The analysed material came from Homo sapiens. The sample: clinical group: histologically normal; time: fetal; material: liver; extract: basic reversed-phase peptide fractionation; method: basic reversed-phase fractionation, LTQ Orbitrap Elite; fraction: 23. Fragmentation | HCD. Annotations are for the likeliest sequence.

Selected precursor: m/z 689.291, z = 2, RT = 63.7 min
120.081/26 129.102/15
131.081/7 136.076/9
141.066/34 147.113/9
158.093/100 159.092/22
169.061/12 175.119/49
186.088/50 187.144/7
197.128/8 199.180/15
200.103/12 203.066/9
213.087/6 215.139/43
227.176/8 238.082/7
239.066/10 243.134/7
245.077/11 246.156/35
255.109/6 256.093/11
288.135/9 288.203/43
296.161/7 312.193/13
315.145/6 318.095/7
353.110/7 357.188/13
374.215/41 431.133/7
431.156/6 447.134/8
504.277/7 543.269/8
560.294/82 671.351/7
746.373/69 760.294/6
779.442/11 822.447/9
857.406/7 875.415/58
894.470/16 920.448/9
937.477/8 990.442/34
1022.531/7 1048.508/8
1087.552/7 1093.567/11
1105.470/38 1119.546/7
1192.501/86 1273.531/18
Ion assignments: 175.119 y1 +R, 246.156 y2 +A, 374.215 y3 +Q, 560.294 y4 +W, 746.373 y5 +W, 875.415 y6 +E, 990.442 y7 +D, 1105.470 y8 +D, 1192.501 y9 +S, 186.088 b2 +NA, 357.188 y3-17, 543.269 y4-17, 857.406 y6-18, 169.061 b2-17, 255.109 b3-18, 256.093 b3-17, 158.093 a2, 200.103 int QA, 203.066 int SD, 245.077 int DE, 315.145 int WQ, 318.095 int SDD, 431.156 int DEW, 447.134 int SDDE, 159.092 imm(W)
Assignment: NASDDEWWQAR 0.90
PTMs: none
Molecular formula: C59H80N18O21
Matched intensity: 65%
Backbone bonds with an ion: 9 of 10
Residues the ladder does not order: N1-A2